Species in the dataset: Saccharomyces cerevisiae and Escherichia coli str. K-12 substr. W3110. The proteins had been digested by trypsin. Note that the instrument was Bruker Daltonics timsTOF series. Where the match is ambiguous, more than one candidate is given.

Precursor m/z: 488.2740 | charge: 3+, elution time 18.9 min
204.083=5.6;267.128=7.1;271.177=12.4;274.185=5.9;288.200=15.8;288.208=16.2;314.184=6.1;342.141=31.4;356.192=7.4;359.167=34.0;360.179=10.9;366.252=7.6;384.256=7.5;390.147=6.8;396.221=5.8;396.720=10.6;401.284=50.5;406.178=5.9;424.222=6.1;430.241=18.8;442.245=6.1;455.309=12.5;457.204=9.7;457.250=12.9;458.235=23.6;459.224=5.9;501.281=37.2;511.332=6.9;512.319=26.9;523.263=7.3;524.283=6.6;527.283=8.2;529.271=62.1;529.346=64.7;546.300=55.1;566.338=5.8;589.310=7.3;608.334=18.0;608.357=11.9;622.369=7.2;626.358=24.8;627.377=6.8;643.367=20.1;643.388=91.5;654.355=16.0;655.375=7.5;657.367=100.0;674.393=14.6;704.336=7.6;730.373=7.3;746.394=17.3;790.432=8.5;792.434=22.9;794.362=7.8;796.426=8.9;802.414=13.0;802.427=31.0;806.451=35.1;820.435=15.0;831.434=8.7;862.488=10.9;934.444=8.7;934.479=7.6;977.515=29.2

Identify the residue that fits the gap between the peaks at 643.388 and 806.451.
The gap comes to 163.063. The residue that fits is tyrosine (Y), residue mass 163.063.

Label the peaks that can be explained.
271.18 y2-NH3
288.20 y2
342.14 b3-NH3
356.19 int. NQL
359.17 b3
384.26 y3-NH3
401.28 y3
430.24 a4
455.31 int. RVAK
458.24 b4
459.22 b8-NH3++
501.28 a5
511.33 y4-H2O
512.32 y4-NH3
523.26 b9-NH3++
529.27 b5
529.35 y4
622.37 y10-NH3++
626.36 y5-NH3
643.39 y5
657.37 b6
792.43 a7
802.43 b7-H2O
806.45 y6
820.44 b7
934.48 b8

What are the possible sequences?
SDRVAKYNQLIR - 99%

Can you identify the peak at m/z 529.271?
m/z 529.271 is due to b5, that is, the first 5 residues (SDRVA), charge 1+.